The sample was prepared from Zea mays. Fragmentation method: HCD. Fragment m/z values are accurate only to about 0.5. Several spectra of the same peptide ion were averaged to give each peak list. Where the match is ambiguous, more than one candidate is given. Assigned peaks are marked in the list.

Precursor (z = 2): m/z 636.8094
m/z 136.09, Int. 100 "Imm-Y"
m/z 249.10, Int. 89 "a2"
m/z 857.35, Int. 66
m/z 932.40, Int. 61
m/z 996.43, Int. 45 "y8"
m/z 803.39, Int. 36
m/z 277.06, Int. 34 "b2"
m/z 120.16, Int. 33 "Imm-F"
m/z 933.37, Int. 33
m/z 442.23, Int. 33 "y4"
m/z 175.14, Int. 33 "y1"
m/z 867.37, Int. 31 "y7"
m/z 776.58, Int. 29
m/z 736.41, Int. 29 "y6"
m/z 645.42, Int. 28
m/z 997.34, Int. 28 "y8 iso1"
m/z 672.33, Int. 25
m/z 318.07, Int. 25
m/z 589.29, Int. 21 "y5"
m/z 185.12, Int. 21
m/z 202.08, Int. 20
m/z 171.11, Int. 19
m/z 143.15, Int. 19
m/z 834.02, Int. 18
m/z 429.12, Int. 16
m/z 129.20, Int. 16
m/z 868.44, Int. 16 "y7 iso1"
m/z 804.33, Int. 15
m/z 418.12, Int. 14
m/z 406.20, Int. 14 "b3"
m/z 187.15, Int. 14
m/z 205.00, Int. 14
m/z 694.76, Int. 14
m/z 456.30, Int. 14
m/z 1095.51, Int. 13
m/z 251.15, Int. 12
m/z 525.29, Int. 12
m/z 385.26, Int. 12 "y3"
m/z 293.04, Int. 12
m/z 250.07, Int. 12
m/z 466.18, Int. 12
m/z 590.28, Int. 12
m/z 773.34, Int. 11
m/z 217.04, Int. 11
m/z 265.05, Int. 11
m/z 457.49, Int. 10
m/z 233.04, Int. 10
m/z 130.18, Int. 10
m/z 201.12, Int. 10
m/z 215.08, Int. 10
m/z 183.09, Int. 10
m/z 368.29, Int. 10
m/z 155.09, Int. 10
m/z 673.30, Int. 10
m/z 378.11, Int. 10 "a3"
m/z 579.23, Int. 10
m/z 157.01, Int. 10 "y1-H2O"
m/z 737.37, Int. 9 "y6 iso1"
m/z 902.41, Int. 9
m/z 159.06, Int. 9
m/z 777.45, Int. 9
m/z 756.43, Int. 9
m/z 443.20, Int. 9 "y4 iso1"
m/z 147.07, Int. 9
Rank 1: LYEMFM(ox)GPLR [confident]
Formula: C58H89N13O15S2
Backbone bonds with an ion: 7 of 9